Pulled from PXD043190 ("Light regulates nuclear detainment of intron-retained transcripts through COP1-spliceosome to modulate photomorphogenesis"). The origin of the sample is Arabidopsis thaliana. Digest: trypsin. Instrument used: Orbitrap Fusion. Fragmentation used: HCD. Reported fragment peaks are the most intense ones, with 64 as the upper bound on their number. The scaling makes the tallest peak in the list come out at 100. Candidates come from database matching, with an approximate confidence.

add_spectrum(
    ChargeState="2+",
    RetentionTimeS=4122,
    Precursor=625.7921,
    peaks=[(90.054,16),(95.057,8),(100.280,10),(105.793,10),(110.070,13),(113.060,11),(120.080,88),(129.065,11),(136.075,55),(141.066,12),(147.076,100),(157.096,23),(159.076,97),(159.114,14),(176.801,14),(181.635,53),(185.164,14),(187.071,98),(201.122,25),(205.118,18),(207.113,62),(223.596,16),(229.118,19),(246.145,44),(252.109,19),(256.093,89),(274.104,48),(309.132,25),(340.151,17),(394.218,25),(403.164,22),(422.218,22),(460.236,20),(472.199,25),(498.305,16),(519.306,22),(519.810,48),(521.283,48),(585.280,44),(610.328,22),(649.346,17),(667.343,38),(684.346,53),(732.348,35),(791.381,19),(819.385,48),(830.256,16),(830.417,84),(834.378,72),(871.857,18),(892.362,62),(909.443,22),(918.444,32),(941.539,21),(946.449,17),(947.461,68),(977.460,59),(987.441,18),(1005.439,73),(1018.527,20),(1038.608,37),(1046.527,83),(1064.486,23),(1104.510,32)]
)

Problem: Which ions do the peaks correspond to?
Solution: 90.054 y(1) | 147.076 y(2) | 246.145 y(3) | 610.328 y(7) | 667.343 y(8) | 830.417 y(9) | 187.071 b(2) | 274.104 b(3) | 892.362 b(9) | 1005.439 b(10) | 1104.510 b(11) | 129.065 y(2)-H2O | 256.093 b(3)-H2O | 403.164 b(4)-H2O | 987.441 b(10)-H2O | 159.076 a(2) | 157.096 int VG | 252.109 int GGH | 309.132 int GGHG | 110.070 immonium H | 120.080 immonium F | 136.075 immonium Y

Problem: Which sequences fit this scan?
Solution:
1) DASFYGGHGIVGA, probability 99%

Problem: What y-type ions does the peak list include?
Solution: y1, y2, y3, y7, y8 and y9.

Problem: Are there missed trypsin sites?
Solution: Count: 0.